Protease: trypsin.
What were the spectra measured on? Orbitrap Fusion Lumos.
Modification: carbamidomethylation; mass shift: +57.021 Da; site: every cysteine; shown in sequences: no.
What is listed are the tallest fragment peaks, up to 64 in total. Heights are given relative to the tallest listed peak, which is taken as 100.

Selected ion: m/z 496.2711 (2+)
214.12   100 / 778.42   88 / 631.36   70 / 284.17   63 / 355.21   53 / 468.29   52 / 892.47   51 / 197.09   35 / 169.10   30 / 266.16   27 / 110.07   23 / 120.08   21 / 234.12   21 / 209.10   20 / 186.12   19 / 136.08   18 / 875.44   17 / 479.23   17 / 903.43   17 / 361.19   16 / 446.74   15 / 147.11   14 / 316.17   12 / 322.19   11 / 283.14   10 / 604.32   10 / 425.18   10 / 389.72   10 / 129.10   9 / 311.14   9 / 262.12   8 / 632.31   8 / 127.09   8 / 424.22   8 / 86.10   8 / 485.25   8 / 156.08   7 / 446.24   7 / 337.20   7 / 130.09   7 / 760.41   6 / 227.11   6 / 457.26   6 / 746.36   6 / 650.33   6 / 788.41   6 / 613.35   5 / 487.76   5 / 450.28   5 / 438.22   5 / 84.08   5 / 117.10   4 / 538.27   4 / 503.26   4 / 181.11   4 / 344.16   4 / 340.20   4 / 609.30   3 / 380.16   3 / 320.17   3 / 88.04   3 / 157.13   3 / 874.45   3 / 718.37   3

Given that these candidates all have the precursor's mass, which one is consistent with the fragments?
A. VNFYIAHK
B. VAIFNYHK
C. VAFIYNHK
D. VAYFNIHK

Best fit: A
The b and y ion matches total 11 for A, 4 for B, 4 for C and 4 for D.

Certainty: almost certain, 99%
Peaks accounted for:
84.08: imm(K-NH3)
86.10: imm(L/I)
110.07: imm(H)
120.08: imm(F)
129.10: y1-H2O
130.09: y1-NH3
136.08: imm(Y)
147.11: y1
181.11: internal AH-CO
186.12: a2
197.09: b2-NH3
209.10: internal AH
214.12: b2
234.12: internal NF-CO
262.12: internal NF
266.16: y2-H2O
283.14: internal FY-CO
284.17: y2
311.14: internal FY
322.19: internal IAH
337.20: y3-H2O
344.16: b3-NH3
355.21: y3
361.19: b3
389.72: y6 2+
424.22: internal FYI
425.18: internal NFY
438.22: y7-NH3 2+
446.74: y7 2+
450.28: y4-H2O
468.29: y4
485.25: internal YIAH
487.76: precursor-NH3 2+
538.27: internal NFYI
631.36: y5
778.42: y6
875.44: y7-NH3
892.47: y7